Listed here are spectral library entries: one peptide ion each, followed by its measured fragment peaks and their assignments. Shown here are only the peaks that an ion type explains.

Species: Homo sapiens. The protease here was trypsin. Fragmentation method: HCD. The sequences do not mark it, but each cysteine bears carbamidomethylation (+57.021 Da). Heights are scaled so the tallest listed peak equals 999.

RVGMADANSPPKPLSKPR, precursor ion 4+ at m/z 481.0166
104.053 102 imm M
120.081 117 b2-NH3++
129.102 901 internal-VG-CO
157.097 160 internal-VG
175.119 252 y1
185.091 95 internal-SP
187.072 138 internal-AD
202.081 101 internal-NS
226.154 233 internal-PK
272.171 141 y2
313.198 170 b3
323.208 108 internal-PPK
340.550 171 y9+++
349.221 123 y6++
416.242 88 a4
444.239 355 b4
461.796 214 y8++
487.294 148 y4
510.321 999 y9++
515.274 170 b5
553.839 223 y10++
602.351 103 y11-NH3++
630.302 799 b6
697.435 572 y6
701.340 279 b7
815.390 156 b8
922.584 208 y8
Assignment confidence: 0.99

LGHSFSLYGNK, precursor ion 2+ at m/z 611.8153
110.071 649 imm H
129.102 999 y1-H2O
130.086 292 y1-NH3
136.076 427 imm Y
147.113 392 y1
167.093 117 internal-GH-CO
195.088 347 internal-GH
225.098 212 internal-HS
244.129 148 y2-NH3
261.156 253 y2
282.119 93 internal-GHS
290.162 151 b3-H2O
308.172 468 b3
318.177 404 y3
395.203 159 b4
481.241 335 y4
517.756 147 y9-H2O++
526.762 270 y9++
555.275 106 y10++
594.324 132 y5
629.304 176 b6
681.357 231 y6
724.379 122 b7-H2O
742.392 122 b7
828.425 235 y7
915.458 559 y8
Assignment confidence: 0.99

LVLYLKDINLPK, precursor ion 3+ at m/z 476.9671
129.102 454 y1-H2O
136.075 447 imm Y
147.113 169 y1
185.164 999 a2
213.159 292 b2
226.154 71 y2-H2O
242.185 42 internal-LK
244.165 550 y2
249.159 408 internal-LY-CO
277.154 205 internal-LY
343.160 82 internal-DIN
414.248 34 y7++
470.790 44 y8++
471.292 99 y4
552.325 140 y9++
608.869 214 y10++
658.398 77 y11++
699.404 209 y6
827.495 211 y7
940.584 182 y8
Assignment confidence: 0.99

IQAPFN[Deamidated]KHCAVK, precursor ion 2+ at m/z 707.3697
129.102 473 y1-H2O
130.086 111 y1-NH3
147.112 324 y1
225.122 145 b2-NH3
242.149 999 b2
313.186 351 b3
551.278 469 y9++
586.796 320 y10++
614.306 209 y5
642.315 112 y11-NH3++
742.404 165 y6
857.421 109 y7
1101.549 637 y9
1172.587 332 y10
Assignment confidence: 0.99

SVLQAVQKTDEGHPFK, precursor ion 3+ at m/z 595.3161
110.071 59 imm H
129.102 222 y1-H2O
147.113 74 y1
159.113 999 a2
187.107 443 b2
242.149 247 internal-LQ
294.181 90 y2
299.171 83 internal-QAV
300.193 61 b3
313.186 148 internal-LQA
391.233 390 y3
529.765 57 y9++
584.792 59 y10-H2O++
643.331 123 y11++
678.847 402 y12++
714.354 105 y6
733.872 110 y13-H2O++
734.366 313 y13-NH3++
742.876 164 y13++
799.419 513 y14++
829.382 96 y7
930.429 194 y8
1058.525 126 y9
1169.562 55 y10-NH3
1186.586 69 y10
Assignment confidence: 0.98

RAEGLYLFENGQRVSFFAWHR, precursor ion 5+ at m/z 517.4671
120.081 783 imm F
136.076 855 imm Y
159.092 63 imm W
175.119 139 y1
233.165 180 internal-LF-CO
249.124 236 internal-FE-CO
261.160 77 internal-LF
277.119 132 internal-FE
312.179 97 y2
357.189 65 b3
358.686 55 y5++
414.211 429 b4
498.258 222 y3
527.295 999 b5
545.273 50 y13+++
569.296 274 y4
594.296 207 y14+++
662.364 255 a6
690.359 899 b6
695.861 229 y11++
716.364 183 y5
744.371 81 y12-NH3++
752.883 784 y12++
775.449 75 a7
803.442 181 b7
808.397 98 y13-H2O++
808.897 174 y13-H2O++ iso1
817.405 645 y13++
863.432 72 y6
890.939 328 y14++
950.463 87 y7
Assignment confidence: 0.99